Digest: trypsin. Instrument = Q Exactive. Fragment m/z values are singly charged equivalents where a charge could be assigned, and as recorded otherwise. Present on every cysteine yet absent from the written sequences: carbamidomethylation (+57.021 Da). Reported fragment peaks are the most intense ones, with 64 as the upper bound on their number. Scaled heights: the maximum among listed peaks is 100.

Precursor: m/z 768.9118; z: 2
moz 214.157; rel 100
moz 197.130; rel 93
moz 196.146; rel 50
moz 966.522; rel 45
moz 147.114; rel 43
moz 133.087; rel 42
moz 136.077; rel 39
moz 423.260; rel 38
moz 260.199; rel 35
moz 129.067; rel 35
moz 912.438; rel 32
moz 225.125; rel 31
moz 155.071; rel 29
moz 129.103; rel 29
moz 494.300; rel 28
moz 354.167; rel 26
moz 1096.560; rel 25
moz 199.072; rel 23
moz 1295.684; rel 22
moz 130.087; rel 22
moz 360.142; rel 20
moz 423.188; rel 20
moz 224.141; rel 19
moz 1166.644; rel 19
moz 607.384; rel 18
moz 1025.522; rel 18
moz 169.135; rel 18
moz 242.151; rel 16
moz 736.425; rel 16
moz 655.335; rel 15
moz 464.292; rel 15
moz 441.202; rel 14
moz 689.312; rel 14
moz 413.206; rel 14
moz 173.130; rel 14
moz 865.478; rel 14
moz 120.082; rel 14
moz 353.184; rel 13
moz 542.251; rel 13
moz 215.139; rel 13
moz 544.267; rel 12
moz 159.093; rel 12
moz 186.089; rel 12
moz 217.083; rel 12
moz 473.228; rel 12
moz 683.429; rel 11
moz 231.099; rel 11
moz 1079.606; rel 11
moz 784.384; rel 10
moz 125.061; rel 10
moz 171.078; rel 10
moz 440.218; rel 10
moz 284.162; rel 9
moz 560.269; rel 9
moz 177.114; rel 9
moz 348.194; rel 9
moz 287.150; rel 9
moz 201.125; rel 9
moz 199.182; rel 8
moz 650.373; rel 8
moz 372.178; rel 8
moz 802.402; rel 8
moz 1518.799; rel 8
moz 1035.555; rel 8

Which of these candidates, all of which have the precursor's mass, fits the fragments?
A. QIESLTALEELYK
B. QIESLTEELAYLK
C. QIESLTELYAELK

Answer: B
Matched b and y ions: 8 for A, 12 for B and 9 for C.

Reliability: 99%
Fragment assignments: y(1) = 147.11 | y(2) = 260.20 | y(3) = 423.26 | y(4) = 494.30 | y(5) = 607.38 | y(6) = 736.43 | y(7) = 865.48 | y(8) = 966.52 | y(9) = 1079.61 | y(10) = 1166.64 | y(11) = 1295.68 | b(2) = 242.15 | y(1)-H2O = 129.10 | y(1)-NH3 = 130.09 | b(2)-H2O = 224.14 | b(2)-NH3 = 225.13 | b(3)-H2O = 353.18 | b(3)-NH3 = 354.17 | b(4)-H2O = 440.22 | b(4)-NH3 = 441.20 | b(6)-NH3 = 655.34 | b(7)-NH3 = 784.38 | b(8)-H2O = 912.44 | b(9)-H2O = 1025.52 | b(10)-H2O = 1096.56 | a(2) = 214.16 | int(SL-CO) = 173.13 | int(LT-H2O) = 197.13 | int(ES-H2O) = 199.07 | int(SL) = 201.13 | int(LT) = 215.14 | int(ES) = 217.08 | int(TE) = 231.10 | int(LAY) = 348.19 | int(TEE) = 360.14 | int(EEL) = 372.18 | int(LTEE) = 473.23 | imm(Y) = 136.08